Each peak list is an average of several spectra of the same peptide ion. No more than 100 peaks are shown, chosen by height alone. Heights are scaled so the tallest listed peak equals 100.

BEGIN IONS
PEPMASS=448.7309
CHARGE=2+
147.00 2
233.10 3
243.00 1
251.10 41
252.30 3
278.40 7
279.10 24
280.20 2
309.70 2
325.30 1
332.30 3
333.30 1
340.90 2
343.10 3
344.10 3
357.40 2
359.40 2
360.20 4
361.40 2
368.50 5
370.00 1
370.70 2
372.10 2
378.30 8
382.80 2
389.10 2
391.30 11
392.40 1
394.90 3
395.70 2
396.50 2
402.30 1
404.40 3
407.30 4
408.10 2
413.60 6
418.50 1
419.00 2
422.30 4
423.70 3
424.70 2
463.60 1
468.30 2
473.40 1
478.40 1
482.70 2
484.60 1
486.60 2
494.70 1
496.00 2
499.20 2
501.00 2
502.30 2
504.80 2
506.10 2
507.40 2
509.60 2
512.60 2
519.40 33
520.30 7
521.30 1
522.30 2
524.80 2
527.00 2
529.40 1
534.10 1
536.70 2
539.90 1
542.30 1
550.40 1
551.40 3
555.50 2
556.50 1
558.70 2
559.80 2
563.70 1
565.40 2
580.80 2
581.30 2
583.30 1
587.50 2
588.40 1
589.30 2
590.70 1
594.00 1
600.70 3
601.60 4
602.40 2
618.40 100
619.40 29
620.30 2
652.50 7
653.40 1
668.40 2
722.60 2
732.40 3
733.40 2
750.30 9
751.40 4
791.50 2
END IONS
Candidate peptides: {"DYVQLMK": "98%"}
Mods: none | Formula: C40H65N9O12S | Calculated mass: 895.4473 Da | Protein: Phosphoglucomutase (SPBC32F12.10, O74374) | Stretches of unproven order: D1-Y2
Interpreted peaks: 278.40 = y2, 391.30 = y3, 519.40 = y4, 618.40 = y5, 279.10 = b2, 378.30 = b3, 750.30 = b6, 502.30 = y4-NH3, 360.20 = b3-H2O, 732.40 = b6-H2O, 251.10 = a2, 392.40 = y3 M+1, 520.30 = y4 M+1, 751.40 = b6 M+1

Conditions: The sample is from Schizosaccharomyces pombe. Dissociation method: CID. Fragment m/z values are accurate only to about 0.5.